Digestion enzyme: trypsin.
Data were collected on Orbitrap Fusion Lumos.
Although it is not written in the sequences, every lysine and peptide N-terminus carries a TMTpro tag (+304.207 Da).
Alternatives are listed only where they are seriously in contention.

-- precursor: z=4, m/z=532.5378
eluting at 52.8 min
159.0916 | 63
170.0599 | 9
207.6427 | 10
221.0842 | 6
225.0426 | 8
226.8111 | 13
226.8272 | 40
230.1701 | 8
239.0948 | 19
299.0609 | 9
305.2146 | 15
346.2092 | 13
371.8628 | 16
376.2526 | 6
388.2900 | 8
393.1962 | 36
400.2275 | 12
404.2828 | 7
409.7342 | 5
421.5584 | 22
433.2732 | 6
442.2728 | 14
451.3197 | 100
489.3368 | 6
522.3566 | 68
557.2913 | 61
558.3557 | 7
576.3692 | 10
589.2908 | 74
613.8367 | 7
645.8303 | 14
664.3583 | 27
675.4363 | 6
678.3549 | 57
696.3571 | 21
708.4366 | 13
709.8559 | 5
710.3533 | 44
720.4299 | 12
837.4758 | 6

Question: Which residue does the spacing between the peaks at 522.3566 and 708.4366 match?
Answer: gap=186.0800; residue=tryptophan (W); residue mass=186.0793

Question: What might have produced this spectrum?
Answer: HYGRPM(ox)DIEWAK (0.99)

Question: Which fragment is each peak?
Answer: 159.0916 = imm W | 305.2146 = intact tag | 346.2092 = y3-NH3++ | 393.1962 = b7+++ | 409.7342 = b4++ | 442.2728 = b1+ | 451.3197 = y1+ | 522.3566 = y2+ | 589.2908 = b7++ | 645.8303 = b8++ | 708.4366 = y3+ | 710.3533 = b9++ | 837.4758 = y4+

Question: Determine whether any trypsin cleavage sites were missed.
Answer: None present.

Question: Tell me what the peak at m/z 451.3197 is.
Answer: m/z 451.3197 represents y1+, namely the last residue (K), charge 1+.

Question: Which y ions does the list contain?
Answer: y1, y2, y3 and y4.